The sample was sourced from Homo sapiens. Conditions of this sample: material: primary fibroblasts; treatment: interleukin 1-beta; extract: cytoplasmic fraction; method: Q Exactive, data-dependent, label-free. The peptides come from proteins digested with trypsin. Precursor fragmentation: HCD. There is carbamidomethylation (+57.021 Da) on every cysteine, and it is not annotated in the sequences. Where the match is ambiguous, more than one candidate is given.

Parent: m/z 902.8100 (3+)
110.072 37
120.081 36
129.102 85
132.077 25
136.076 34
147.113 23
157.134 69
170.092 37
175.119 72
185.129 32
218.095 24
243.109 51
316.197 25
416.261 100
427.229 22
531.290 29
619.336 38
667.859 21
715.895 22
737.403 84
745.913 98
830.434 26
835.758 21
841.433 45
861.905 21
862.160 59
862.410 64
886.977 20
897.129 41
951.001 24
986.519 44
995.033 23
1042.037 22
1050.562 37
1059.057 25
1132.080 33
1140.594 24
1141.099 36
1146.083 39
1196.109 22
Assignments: 175.119 -> y1 | 416.261 -> y3 | 531.290 -> y4 | 619.336 -> y11++ | 745.913 -> y13++ | 995.033 -> y18++ | 1059.057 -> y19++ | 841.433 -> y22+++ | 185.129 -> b2 | 427.229 -> b4 | 1146.083 -> b21++ | 737.403 -> y13-NH3++ | 830.434 -> y15-NH3++ | 886.977 -> y16-NH3++ | 951.001 -> y17-NH3++ | 986.519 -> y18-NH3++ | 1050.562 -> y19-NH3++ | 1132.080 -> y20-NH3++ | 1196.109 -> y21-NH3++ | 157.134 -> a2 | 897.129 -> precursor-NH3+++ | 243.109 -> int(NQ) | 136.076 -> immonium Y
Proposed sequence: ALNQYQAQLGEPRPGLGPREDIQR - good
Mods: none
Calculated monoisotopic mass: 2705.3998 Da
Mass error: +3.1 ppm
Matched intensity: 63%
Protein: Prolyl 3-hydroxylase 3 (P3H3, Q8IVL6)
Location: 355-378
Precursor neutral mass: 2705.408 Da